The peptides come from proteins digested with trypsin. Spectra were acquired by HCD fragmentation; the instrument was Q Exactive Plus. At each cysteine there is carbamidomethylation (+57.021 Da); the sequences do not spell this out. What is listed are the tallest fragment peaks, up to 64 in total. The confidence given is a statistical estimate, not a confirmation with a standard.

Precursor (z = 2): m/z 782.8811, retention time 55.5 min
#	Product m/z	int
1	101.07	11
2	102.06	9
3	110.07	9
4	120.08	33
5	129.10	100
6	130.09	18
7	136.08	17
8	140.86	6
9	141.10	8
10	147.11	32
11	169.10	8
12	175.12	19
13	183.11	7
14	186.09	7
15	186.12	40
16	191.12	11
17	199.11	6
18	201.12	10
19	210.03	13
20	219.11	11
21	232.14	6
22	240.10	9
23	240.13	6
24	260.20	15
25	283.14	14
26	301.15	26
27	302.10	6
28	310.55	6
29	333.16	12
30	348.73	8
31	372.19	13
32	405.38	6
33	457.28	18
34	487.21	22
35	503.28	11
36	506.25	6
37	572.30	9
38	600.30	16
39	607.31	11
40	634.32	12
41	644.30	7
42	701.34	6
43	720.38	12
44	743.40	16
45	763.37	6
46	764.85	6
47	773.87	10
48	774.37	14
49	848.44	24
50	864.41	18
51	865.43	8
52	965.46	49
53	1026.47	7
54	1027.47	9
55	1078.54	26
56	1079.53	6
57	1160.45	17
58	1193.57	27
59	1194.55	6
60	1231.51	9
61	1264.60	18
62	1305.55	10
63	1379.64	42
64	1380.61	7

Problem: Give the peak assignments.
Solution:
147.11,y1 +K
260.20,y2 +I
503.28,y4 +NE
634.32,y5 +M
763.37,y6 +E
864.41,y7 +T
965.46,y8 +T
1078.54,y9 +I
1193.57,y10 +D
1264.60,y11 +A
1379.64,y12 +D
186.12,b2 +GK
301.15,b3 +D
372.19,b4 +A
487.21,b5 +D
600.30,b6 +I
701.34,b7 +T
1305.55,b12
129.10,y1-H2O
130.09,y1-NH3
169.10,b2-NH3
283.14,b3-H2O
773.87,precursor-H2O²⁺
774.37,precursor-NH3²⁺
302.10,int. DAD
102.06,Imm-E

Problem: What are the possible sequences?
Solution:
1) GKDADITTEMNEIK (prob. 99%)

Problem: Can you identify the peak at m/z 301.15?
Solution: m/z 301.15, ion b3, the first 3 residues (GKD), charge 1+.

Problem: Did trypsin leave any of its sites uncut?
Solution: Total missed: 1 (after K2).

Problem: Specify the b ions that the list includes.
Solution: b2, b3, b4, b5, b6, b7 and b12.

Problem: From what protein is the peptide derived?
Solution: Major facilitator superfamily (MFS) profile domain-containing protein (AXG93_1913s1490, A0A176WIV9), residues 239 to 252 (other genes whose proteins hold it: 1).